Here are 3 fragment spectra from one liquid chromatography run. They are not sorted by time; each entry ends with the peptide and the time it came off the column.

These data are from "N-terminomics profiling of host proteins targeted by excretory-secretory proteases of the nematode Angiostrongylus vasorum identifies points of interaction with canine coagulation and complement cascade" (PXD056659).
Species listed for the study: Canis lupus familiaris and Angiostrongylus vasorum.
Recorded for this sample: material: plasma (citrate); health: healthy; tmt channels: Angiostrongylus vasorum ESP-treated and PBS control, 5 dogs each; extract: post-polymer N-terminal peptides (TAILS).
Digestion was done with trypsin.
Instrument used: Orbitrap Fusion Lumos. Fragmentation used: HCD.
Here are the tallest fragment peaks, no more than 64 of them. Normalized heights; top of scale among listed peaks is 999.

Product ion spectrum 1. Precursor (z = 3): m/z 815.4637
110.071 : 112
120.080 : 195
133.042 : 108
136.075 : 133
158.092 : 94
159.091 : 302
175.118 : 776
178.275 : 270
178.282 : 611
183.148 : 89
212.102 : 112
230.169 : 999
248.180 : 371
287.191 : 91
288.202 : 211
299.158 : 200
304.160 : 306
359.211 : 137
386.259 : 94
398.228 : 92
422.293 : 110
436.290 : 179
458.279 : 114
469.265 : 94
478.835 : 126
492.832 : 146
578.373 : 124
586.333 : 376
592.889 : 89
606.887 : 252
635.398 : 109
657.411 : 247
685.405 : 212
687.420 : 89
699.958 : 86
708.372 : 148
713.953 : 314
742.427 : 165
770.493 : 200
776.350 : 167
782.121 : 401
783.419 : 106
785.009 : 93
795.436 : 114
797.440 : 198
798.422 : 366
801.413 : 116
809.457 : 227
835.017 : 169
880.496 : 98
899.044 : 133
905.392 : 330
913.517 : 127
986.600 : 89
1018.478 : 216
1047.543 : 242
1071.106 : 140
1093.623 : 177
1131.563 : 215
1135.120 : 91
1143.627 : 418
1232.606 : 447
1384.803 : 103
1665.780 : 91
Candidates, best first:
1) [TMT6plex]-GVK[TMT6plex]QIK[Succinyl]TLIEQTNEER [fairly confident, 90%]
Peak labels: tag ion = 230.17, y1 = 175.12, y10 = 1232.61, y7 = 905.39, b8²⁺ = 713.95, y2 = 304.16, b6²⁺ = 606.89, b7²⁺ = 657.41, prec-H2O³⁺ = 809.46, y8 = 1018.48, y9 = 1131.56, b9²⁺ = 770.49, b4²⁺ = 436.29, b10²⁺ = 835.02, y6 = 776.35, b5²⁺ = 492.83, b14²⁺ = 1071.11, b11²⁺ = 899.04, y1-NH3 = 158.09, b2 = 386.26, b1 = 287.19
Retention time: 91.7 min

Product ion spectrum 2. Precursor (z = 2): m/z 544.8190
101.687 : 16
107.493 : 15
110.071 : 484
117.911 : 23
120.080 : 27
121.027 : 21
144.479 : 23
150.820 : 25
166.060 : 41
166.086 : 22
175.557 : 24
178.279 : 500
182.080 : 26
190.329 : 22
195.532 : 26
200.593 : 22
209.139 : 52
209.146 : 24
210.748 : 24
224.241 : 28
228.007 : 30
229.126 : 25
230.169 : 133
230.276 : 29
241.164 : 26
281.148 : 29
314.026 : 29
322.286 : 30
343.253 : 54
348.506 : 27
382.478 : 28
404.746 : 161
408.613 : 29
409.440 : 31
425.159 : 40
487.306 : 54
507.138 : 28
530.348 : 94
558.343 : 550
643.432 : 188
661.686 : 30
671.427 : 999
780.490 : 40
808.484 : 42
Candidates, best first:
1) [TMT6plex]-LSGALHVY [confident, 98%]
Peak labels: b5 = 671.43, b4 = 558.34, imm H = 110.07, a5 = 643.43, b6²⁺ = 404.75, tag ion = 230.17, a4 = 530.35, b3 = 487.31, b1 = 343.25, b6 = 808.48, a6 = 780.49, y2 = 281.15, y1 = 182.08
Retention time: 76.0 min

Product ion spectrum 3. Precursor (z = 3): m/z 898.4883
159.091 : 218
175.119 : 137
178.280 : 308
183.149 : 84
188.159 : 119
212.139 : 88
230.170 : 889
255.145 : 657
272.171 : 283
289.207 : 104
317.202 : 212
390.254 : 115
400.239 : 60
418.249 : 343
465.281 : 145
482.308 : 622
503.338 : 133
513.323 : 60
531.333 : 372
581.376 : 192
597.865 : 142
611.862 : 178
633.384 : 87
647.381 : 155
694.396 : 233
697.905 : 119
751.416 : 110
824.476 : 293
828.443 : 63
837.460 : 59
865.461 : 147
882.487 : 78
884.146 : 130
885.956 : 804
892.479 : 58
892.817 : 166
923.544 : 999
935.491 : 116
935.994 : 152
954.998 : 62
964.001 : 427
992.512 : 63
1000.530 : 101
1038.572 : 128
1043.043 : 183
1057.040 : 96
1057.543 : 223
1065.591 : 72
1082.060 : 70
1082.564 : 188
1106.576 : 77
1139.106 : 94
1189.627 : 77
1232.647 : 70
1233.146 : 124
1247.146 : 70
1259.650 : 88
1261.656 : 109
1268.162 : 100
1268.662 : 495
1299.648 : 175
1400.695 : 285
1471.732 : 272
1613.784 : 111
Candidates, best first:
1) [TMT6plex]-STIYGNK[TMT6plex]ATC[Carbamidomethyl]TDVGWVPLPR [confident, 99%]
Peak labels: y8 = 923.54, tag ion = 230.17, b12²⁺ = 885.96, y2-NH3 = 255.15, y4 = 482.31, b14²⁺ = 964.00, b3 = 531.33, b2 = 418.25, y7 = 824.48, y12 = 1400.70, y2 = 272.17, y13 = 1471.73, b4 = 694.40, b15²⁺+i = 1057.54, imm W = 159.09, b1 = 317.20, y5 = 581.38, b7²⁺ = 611.86, y11 = 1299.65, prec-NH3³⁺ = 892.82, b8²⁺ = 647.38, b13²⁺+i = 935.99, b6 = 865.46, y4-NH3 = 465.28, y1 = 175.12, a3 = 503.34, y9 = 1038.57, b9²⁺ = 697.91, b13²⁺ = 935.49, a2 = 390.25, b5 = 751.42, a1 = 289.21, y16²⁺ = 1000.53, b15²⁺ = 1057.04, b16²⁺ = 1106.58, y17²⁺ = 1082.06, b11²⁺ = 828.44, b14-H2O²⁺ = 955.00, b2-H2O = 400.24, b3-H2O = 513.32, a6 = 837.46, prec-H2O³⁺ = 892.48
Retention time: 88.9 min